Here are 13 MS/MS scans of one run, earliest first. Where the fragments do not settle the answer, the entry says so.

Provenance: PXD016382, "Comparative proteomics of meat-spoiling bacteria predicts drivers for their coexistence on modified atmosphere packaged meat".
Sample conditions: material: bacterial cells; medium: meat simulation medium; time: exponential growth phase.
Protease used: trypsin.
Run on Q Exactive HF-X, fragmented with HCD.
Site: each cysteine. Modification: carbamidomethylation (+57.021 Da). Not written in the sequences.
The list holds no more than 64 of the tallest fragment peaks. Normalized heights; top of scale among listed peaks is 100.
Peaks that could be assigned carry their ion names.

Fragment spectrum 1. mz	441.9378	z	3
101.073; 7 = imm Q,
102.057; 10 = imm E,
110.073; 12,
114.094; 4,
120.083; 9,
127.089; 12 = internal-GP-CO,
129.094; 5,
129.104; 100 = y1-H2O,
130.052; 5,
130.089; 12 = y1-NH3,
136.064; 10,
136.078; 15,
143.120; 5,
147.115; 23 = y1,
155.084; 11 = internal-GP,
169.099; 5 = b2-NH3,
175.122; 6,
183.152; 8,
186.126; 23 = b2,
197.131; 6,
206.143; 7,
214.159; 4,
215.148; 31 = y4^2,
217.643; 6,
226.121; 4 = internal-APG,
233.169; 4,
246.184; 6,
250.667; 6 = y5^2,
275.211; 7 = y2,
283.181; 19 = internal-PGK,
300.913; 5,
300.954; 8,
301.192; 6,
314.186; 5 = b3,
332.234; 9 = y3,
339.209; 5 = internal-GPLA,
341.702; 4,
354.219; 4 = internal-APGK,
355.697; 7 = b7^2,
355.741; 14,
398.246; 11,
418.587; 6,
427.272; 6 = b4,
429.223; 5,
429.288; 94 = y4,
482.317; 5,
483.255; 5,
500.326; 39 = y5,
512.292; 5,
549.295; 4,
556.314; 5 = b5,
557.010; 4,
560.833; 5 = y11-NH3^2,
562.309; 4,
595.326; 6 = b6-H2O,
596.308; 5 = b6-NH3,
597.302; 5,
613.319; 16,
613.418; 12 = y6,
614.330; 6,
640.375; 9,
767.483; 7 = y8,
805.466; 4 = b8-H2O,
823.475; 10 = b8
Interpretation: GKQIEGPLAPGKK selected as M+1
Certainty: almost certain
Monoisotopic mass: 1321.7718 Da
Protein match: Orotate phosphoribosyltransferase (pyrE, A0A1D2LXV8)

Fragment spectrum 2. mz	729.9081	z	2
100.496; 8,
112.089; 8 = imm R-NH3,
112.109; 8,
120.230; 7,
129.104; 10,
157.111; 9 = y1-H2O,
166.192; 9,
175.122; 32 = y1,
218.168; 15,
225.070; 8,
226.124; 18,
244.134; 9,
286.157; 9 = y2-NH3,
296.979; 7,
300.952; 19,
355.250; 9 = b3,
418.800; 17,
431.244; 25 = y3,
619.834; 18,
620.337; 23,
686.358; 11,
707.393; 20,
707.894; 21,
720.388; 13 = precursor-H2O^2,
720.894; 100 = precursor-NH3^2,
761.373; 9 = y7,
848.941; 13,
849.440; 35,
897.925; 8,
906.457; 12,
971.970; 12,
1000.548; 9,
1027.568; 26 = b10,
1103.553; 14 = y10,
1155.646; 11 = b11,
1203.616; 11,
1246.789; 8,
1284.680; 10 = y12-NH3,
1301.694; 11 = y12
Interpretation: RVVTQLSGGEQQR selected as M+1
Certainty: more likely than not

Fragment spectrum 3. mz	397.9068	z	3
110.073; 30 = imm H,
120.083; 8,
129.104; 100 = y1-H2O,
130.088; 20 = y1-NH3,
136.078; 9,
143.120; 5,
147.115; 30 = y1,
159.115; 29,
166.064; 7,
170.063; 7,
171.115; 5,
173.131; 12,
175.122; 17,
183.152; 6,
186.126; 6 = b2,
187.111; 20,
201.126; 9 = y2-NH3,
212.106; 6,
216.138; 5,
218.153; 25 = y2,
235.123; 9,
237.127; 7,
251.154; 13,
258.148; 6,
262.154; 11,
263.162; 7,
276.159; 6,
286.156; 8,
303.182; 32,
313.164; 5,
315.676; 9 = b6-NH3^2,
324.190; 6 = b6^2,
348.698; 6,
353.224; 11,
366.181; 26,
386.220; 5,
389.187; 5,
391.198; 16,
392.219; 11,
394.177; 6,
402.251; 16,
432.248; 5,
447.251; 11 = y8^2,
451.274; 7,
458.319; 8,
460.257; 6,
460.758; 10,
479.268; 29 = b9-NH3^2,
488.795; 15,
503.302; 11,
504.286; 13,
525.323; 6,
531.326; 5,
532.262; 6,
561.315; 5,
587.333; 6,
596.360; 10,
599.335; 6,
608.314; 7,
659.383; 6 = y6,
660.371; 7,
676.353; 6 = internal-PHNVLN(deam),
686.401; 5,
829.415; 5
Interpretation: KGIPHNVLN(deam)AK
Certainty: highly likely
Could also be: KGIPHN(deam)VLNAK (less likely)
Monoisotopic mass: 1190.6772 Da
Protein match: Protein translocase subunit SecA (secA, A0A2X0R1Y7)

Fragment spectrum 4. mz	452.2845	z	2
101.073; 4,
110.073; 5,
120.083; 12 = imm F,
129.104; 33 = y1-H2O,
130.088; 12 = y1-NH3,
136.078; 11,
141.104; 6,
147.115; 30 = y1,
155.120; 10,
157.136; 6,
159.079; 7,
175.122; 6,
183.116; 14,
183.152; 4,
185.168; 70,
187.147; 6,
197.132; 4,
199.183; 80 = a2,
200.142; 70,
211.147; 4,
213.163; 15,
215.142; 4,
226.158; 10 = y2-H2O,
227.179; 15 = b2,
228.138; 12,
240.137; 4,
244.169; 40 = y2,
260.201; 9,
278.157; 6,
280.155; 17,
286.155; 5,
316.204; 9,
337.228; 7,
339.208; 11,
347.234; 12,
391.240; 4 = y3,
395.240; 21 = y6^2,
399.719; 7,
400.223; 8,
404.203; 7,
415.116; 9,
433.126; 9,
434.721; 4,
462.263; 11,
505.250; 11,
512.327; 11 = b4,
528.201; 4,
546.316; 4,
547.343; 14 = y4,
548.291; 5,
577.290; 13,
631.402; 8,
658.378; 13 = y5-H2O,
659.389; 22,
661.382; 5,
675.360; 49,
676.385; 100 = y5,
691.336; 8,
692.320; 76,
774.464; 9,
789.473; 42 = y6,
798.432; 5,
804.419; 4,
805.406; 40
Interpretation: LIERFPK selected as M+1
Certainty: almost certain
Monoisotopic mass: 901.5385 Da
Protein match: D-alanine--D-alanyl carrier protein ligase (dltA, A0A1D2LZF9)

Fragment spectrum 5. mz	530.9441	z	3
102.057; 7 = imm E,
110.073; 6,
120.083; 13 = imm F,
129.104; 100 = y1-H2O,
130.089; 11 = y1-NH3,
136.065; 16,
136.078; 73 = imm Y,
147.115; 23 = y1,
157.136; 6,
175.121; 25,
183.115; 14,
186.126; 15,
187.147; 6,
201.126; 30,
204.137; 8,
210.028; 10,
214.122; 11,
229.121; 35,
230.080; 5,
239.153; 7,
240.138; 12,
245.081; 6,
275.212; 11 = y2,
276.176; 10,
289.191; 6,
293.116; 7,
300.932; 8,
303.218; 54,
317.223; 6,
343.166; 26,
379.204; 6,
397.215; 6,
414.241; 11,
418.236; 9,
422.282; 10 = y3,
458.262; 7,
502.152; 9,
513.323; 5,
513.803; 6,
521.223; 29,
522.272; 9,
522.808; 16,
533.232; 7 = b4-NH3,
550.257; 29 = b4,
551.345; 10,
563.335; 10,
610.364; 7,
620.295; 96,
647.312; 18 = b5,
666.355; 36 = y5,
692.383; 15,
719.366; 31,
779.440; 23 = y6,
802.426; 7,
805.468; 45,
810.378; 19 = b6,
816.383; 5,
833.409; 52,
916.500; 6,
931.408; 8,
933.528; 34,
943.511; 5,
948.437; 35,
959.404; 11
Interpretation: KYEEPYLDEFKK selected as M+2
Certainty: almost certain
Monoisotopic mass: 1587.7821 Da
Protein match: Signal peptidase I (lepB, A0A1D2KW30)

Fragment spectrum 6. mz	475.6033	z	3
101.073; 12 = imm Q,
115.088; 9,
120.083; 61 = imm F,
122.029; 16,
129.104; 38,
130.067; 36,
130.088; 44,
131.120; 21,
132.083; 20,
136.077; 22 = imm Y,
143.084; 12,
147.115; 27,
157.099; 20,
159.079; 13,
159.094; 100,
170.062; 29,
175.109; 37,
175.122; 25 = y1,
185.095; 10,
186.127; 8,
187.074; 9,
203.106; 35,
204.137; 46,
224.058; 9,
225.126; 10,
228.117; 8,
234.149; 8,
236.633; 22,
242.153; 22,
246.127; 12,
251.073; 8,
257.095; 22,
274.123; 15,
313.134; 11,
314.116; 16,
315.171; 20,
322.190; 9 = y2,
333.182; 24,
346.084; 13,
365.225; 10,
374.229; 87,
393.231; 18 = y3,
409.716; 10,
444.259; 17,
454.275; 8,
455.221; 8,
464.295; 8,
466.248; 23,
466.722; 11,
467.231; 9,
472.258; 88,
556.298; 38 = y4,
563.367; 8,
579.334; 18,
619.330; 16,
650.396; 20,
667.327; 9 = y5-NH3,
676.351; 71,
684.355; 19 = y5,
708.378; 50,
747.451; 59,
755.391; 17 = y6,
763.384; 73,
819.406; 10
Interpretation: TKQPTIAQYAFR selected as M+1
Certainty: highly likely
Monoisotopic mass: 1422.7619 Da
Protein match: ATP-dependent helicase/nuclease subunit A (addA, A0A291KE63)

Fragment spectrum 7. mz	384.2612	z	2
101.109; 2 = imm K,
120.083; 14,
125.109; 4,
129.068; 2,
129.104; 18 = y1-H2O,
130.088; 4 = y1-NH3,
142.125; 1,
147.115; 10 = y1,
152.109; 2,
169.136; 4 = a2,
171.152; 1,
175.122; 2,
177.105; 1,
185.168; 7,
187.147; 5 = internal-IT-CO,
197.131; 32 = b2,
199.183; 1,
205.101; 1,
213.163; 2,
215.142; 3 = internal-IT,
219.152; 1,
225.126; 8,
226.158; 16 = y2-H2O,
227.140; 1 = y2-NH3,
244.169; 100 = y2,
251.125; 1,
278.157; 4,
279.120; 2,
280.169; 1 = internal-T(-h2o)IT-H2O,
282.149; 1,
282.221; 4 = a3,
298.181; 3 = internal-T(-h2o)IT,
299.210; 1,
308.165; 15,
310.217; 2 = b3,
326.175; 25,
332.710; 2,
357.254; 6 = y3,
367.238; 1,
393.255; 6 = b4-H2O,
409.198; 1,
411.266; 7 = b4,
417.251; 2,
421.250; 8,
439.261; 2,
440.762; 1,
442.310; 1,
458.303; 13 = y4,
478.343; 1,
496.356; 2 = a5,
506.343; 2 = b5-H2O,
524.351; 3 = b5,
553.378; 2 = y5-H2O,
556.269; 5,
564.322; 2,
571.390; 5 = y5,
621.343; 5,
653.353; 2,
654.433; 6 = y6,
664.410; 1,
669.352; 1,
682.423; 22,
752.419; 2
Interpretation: LT(-h2o)ITIPK
Certainty: highly likely
Monoisotopic mass: 766.4953 Da
Protein match: Trigger factor (tig, A0A1D2L5E3)

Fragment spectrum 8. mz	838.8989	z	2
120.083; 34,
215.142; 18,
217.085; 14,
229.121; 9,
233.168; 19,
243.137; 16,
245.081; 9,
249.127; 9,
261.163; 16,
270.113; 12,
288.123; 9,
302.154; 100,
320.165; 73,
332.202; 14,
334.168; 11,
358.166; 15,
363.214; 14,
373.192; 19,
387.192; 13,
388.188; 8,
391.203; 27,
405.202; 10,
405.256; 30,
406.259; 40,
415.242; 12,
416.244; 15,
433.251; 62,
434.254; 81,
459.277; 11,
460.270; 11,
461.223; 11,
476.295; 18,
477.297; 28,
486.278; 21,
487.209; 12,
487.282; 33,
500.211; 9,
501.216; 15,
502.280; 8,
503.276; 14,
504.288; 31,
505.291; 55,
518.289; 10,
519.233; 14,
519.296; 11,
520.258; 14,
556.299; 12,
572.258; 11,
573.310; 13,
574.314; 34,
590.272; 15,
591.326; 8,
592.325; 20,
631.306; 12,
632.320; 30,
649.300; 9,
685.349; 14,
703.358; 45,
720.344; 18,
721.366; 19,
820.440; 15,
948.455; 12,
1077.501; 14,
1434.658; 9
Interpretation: no reliable match

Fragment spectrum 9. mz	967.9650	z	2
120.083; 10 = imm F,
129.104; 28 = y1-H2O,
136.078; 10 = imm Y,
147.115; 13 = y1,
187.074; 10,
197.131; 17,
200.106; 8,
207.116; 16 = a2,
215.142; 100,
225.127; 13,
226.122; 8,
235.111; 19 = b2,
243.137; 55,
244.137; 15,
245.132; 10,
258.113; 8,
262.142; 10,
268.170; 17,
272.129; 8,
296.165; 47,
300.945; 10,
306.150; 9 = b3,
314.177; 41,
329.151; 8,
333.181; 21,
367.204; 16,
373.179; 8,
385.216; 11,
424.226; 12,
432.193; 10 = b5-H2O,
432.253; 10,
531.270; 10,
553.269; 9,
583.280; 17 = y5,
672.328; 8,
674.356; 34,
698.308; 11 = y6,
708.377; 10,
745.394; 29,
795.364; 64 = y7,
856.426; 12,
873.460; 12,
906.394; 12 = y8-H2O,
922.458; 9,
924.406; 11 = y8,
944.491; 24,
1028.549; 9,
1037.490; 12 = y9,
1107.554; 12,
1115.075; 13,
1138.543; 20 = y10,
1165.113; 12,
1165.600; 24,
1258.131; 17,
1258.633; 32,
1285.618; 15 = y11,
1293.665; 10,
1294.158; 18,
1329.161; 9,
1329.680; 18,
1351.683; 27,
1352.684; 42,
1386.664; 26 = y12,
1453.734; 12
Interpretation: SFASGVTFTIEPN(deam)GSYEK
Certainty: almost certain
Monoisotopic mass: 1933.8945 Da

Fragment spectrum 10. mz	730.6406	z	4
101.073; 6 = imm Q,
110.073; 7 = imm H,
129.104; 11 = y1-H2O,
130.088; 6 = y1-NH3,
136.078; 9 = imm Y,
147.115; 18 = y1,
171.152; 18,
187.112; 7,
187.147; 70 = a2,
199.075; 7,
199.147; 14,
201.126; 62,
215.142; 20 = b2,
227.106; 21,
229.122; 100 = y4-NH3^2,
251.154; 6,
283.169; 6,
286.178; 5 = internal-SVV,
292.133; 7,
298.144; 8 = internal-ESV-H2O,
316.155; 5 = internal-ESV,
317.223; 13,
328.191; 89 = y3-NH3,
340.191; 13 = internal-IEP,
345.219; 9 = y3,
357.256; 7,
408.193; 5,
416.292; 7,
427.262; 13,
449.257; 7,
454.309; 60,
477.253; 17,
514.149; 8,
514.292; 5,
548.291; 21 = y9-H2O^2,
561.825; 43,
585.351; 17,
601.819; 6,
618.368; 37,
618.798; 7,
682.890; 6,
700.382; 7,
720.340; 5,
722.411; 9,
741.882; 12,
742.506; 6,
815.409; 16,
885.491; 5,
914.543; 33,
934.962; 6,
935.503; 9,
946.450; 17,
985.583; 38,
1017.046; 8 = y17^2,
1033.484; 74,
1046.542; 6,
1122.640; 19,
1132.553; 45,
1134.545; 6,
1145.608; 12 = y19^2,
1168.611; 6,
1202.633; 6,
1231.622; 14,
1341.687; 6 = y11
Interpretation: TIESVVEQYTTVVKPMHNQFIEPTK selected as M+1
Certainty: about even

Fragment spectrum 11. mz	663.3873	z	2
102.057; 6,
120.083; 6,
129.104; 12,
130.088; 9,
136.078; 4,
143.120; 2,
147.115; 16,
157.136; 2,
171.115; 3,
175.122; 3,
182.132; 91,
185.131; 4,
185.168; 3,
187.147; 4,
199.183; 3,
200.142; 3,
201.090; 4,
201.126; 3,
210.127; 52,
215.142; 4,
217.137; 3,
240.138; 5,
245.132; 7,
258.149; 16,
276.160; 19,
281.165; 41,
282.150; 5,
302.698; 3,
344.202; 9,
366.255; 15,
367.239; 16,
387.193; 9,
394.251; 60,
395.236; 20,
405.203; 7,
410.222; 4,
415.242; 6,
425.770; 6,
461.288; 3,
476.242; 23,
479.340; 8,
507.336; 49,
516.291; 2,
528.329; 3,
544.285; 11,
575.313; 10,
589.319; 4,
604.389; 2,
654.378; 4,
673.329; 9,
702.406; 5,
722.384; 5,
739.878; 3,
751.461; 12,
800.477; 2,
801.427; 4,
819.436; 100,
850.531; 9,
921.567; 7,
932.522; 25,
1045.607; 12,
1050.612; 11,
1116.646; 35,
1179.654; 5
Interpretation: unassigned

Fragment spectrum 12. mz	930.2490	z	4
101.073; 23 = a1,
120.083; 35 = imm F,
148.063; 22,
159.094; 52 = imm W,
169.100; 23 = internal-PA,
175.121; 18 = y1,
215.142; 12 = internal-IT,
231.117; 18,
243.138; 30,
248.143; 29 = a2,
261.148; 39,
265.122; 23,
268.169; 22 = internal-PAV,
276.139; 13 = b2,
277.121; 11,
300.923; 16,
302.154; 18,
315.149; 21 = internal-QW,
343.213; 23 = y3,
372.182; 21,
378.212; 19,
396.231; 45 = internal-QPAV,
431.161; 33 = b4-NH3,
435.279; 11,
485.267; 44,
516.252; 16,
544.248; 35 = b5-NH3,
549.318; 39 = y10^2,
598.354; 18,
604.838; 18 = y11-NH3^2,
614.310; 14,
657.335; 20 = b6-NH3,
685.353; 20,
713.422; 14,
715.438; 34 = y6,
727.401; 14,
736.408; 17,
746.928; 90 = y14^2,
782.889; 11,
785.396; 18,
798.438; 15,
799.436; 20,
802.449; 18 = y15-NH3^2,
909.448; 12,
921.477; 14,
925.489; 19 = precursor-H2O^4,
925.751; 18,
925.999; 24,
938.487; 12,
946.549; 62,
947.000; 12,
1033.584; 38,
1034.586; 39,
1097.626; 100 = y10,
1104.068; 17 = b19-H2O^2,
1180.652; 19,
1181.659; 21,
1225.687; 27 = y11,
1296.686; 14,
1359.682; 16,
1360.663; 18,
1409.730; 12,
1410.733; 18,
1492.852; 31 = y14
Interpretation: QFDGLIITEEHVEALSQWQPAVQPGEVPFKPAR selected as M+1
Certainty: about even
Could also be: Q(deam)FDGLIITEEHVEALSQWQPAVQPGEVPFKPAR (less likely)

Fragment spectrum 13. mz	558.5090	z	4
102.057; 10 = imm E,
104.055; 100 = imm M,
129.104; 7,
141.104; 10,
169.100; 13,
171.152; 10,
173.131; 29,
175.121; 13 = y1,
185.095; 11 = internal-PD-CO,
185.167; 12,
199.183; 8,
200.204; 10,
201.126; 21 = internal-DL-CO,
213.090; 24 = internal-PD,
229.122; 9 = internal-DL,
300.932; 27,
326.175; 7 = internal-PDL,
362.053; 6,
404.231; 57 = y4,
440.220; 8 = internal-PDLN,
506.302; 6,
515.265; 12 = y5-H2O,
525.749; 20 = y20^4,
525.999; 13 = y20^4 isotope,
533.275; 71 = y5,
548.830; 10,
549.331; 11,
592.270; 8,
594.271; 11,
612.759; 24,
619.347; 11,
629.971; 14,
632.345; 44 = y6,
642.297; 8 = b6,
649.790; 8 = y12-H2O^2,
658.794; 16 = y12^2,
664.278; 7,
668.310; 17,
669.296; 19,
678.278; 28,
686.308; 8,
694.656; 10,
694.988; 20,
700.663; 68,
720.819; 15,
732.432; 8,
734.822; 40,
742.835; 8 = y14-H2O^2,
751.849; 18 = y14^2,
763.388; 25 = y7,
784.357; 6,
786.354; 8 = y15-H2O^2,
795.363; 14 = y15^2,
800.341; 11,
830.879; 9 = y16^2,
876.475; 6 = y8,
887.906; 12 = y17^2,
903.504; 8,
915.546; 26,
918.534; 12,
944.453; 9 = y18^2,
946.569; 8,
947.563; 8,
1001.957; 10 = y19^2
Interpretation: MPDLNASSVEAAMLMVEGTAR, carrying a calcium ion in place of two protons (+37.947 Da) at an undetermined site
Certainty: highly likely
Protein match: Large ribosomal subunit protein uL11 (rplK, A0A1D2L494)